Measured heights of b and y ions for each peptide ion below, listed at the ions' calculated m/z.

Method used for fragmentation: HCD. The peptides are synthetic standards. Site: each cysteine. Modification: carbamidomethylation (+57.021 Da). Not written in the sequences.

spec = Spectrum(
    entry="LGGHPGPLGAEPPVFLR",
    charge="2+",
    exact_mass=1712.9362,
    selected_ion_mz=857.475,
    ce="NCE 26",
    peak_list=[
    (1349.758,0.066,"y13"),
    (1252.705,0.007,"y12"),
    (1195.683,0.012,"y11"),
    (986.505,0.022,"b11"),
    (985.547,0.010,"y9"),
    (928.525,0.004,"y8"),
    (857.488,1.000,"y7"),
    (857.463,1.000,"b10"),
    (800.933,0.003,"y16++"),
    (786.426,0.003,"b9"),
    (772.423,0.008,"y15++"),
    (743.912,0.006,"y14++"),
    (728.445,0.034,"y6"),
    (675.382,0.074,"y13++"),
    (626.856,0.001,"y12++"),
    (598.345,0.003,"y11++"),
    (519.267,0.010,"b6"),
    (493.277,0.001,"y9++"),
    (462.246,0.006,"b5"),
    (365.193,0.064,"b4"),
    (175.119,0.004,"y1")
]
)

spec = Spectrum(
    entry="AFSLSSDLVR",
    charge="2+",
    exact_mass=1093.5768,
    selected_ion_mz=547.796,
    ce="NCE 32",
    peak_list=[
    (876.479,0.674,"y8"),
    (789.446,0.202,"y7"),
    (676.362,1.000,"y6"),
    (589.330,0.196,"y5"),
    (512.277,0.018,"y9++"),
    (506.261,0.012,"b5"),
    (502.298,0.055,"y4"),
    (387.271,0.102,"y3"),
    (306.145,0.234,"b3"),
    (274.187,0.020,"y2"),
    (219.113,0.271,"b2"),
    (175.119,0.128,"y1")
]
)

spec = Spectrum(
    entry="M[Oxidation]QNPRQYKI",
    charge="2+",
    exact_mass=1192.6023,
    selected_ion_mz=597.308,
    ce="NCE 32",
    peak_list=[
    (934.420,0.566,"b7"),
    (918.516,0.713,"y7"),
    (804.473,1.000,"y6"),
    (771.357,0.309,"b6"),
    (531.761,0.197,"b8++"),
    (390.144,0.228,"b3"),
    (386.182,0.207,"b6++"),
    (276.101,0.376,"b2"),
    (260.197,0.318,"y2")
]
)

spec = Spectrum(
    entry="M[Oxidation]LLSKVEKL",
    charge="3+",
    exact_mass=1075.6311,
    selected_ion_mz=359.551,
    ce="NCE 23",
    peak_list=[
    (816.519,0.031,"y7"),
    (703.435,0.244,"y6"),
    (616.403,0.075,"y5"),
    (488.308,0.243,"y4"),
    (465.305,0.253,"y8++"),
    (408.763,1.000,"y7++"),
    (389.239,0.183,"y3"),
    (374.211,0.070,"b3"),
    (352.221,0.638,"y6++"),
    (308.705,0.101,"y5++"),
    (295.173,0.013,"b5++"),
    (261.127,0.084,"b2"),
    (260.197,0.104,"y2"),
    (244.658,0.143,"y4++"),
    (132.102,0.105,"y1")
]
)

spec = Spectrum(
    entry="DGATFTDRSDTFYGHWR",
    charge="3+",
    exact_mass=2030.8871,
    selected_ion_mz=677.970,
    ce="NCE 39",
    peak_list=[
    (1066.444,0.085,"b10"),
    (966.458,0.237,"y7"),
    (894.908,0.377,"y14++"),
    (865.410,0.160,"y6"),
    (844.384,0.499,"y13++"),
    (770.850,0.365,"y12++"),
    (718.342,0.537,"y5"),
    (662.813,0.148,"y10++"),
    (555.279,0.401,"y4"),
    (498.257,0.088,"y3"),
    (361.198,0.248,"y2"),
    (244.093,0.289,"b3"),
    (175.119,1.000,"y1"),
    (173.056,0.884,"b2")
]
)

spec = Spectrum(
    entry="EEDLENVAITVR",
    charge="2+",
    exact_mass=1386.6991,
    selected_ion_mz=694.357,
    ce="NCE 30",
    peak_list=[
    (1129.621,0.301,"y10"),
    (1014.594,0.142,"y9"),
    (901.510,0.707,"y8"),
    (829.357,0.048,"b7"),
    (772.468,0.739,"y7"),
    (658.425,0.291,"y6"),
    (616.246,0.055,"b5"),
    (559.356,1.000,"y5"),
    (488.319,0.306,"y4"),
    (487.203,0.058,"b4"),
    (375.235,0.512,"y3"),
    (374.119,0.274,"b3"),
    (274.187,0.092,"y2"),
    (259.092,0.110,"b2"),
    (175.119,0.225,"y1")
]
)

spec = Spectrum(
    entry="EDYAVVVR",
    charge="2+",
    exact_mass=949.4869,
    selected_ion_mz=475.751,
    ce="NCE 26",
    peak_list=[
    (821.452,0.075,"y7"),
    (706.425,0.307,"y6"),
    (543.361,0.634,"y5"),
    (479.177,0.029,"b4"),
    (472.324,0.949,"y4"),
    (408.140,0.087,"b3"),
    (373.256,1.000,"y3"),
    (353.716,0.124,"y6++"),
    (274.187,0.280,"y2"),
    (245.077,0.226,"b2"),
    (236.666,0.024,"y4++"),
    (175.119,0.224,"y1")
]
)